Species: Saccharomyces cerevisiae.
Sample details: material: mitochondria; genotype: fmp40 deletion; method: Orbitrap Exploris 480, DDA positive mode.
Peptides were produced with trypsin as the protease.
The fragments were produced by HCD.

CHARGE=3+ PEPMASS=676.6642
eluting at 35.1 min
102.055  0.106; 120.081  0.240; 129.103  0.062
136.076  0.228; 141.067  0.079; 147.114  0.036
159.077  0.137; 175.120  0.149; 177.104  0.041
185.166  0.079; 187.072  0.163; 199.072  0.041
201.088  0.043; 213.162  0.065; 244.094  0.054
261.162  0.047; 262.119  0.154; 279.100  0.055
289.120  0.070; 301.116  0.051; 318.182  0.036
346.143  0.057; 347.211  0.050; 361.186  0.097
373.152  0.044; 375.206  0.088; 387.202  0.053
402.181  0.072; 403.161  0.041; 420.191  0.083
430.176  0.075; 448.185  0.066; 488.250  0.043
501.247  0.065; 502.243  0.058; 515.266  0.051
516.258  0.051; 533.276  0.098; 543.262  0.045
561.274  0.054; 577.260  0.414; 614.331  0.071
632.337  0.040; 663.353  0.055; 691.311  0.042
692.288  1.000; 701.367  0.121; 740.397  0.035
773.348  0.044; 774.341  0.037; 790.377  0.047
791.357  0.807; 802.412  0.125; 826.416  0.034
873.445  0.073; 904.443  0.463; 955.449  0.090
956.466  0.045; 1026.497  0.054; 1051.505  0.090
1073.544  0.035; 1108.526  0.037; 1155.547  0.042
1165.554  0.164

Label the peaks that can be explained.
102.055: imm E; 136.076: imm Y; 175.120: y1; 387.202: y3; 501.247: y4; 614.331: y5; 663.353: b6; 701.367: y6; 802.412: y7; 826.416: b7; 873.445: y8; 955.449: b8; 1026.497: b9; 1155.547: b10

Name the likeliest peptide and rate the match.
KGNVTYYEAEATSINPDR
Match probability: 0.99

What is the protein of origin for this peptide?
Rotenone-insensitive NADH-ubiquinone oxidoreductase, mitochondrial (NDI1, P32340), residues 119 to 136.

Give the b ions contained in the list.
b6, b7, b8, b9 and b10.

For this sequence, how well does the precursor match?
Expected m/z 676.6605; deviation +5.5 ppm.